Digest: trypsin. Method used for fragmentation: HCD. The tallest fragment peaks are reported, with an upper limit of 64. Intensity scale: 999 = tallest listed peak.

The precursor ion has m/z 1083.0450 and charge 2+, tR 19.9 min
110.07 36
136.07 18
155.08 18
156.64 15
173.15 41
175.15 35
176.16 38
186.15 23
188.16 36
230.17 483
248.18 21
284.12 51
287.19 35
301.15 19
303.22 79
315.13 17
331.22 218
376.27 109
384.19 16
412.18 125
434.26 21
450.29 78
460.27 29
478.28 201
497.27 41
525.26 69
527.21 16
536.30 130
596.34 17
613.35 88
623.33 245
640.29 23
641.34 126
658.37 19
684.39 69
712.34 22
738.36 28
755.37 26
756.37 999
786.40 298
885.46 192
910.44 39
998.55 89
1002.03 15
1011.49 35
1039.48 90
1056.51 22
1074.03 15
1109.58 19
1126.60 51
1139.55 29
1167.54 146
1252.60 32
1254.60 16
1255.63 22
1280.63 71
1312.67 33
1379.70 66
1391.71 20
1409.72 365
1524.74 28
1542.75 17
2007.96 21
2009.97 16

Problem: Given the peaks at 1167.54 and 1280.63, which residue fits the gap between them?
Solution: The gap is 113.09, which matches leucine or isoleucine (L/I), residue mass 113.08.

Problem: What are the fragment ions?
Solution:
immonium Y: 136.07
internal PG: 155.08
cleaved tag: 230.17
internal PGE: 284.12
a1: 303.22
internal GEQ: 315.13
b1: 331.22
y1: 376.27
internal PGEQ: 412.18
a2: 450.29
b2-18: 460.27
b2: 478.28
internal PGEQI: 525.26
y2: 536.30
a3: 613.35
y3: 623.33
b3: 641.34
b4-18: 738.36
b4: 756.37
y4: 786.40
y5: 885.46
b6: 910.44
y6: 998.55
a7: 1011.49
b7: 1039.48
prec-18(2+): 1074.03
y7-17: 1109.58
y7: 1126.60
a8: 1139.55
b8: 1167.54
y8: 1255.63
b9: 1280.63
y9: 1312.67
b10: 1379.70
y10-18: 1391.71
y10: 1409.72
y11: 1524.74
b11: 1542.75

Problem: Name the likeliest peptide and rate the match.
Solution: [+229.1629]-TFYDPGEQIVYSC[+57.0215]K[+229.1629], 0.99

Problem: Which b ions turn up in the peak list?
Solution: b1, b2, b3, b4, b6, b7, b8, b9, b10 and b11.

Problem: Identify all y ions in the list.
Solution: y1, y2, y3, y4, y5, y6, y7, y8, y9, y10 and y11.

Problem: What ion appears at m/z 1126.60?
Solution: The ion y7 gives the peak at m/z 1126.60; it corresponds to the last 7 residues (QIVYSCK), charge 1+.

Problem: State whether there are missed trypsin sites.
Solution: The peptide contains none.